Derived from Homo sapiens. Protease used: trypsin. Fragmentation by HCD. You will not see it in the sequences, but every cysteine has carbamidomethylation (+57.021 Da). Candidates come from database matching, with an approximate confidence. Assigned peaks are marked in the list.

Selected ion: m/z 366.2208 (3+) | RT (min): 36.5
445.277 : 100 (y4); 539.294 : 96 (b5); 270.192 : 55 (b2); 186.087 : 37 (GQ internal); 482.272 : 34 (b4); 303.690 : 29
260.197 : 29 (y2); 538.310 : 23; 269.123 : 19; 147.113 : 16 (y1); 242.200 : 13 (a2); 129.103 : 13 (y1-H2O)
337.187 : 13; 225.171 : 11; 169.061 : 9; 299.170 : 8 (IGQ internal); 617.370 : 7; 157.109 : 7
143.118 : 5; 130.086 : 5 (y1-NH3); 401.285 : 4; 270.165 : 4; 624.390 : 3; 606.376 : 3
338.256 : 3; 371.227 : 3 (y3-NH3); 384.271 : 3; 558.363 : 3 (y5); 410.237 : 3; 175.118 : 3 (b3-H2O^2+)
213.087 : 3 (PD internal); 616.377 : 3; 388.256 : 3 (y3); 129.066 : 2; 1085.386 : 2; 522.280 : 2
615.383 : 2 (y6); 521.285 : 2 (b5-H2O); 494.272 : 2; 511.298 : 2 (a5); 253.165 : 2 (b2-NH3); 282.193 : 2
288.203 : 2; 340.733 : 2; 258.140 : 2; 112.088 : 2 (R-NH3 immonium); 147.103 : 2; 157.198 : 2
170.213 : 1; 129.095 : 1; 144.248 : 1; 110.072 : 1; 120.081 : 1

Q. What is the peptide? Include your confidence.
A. RLPDGIGQLK
ID confidence: 99%

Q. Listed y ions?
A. y1, y2, y3, y4, y5 and y6.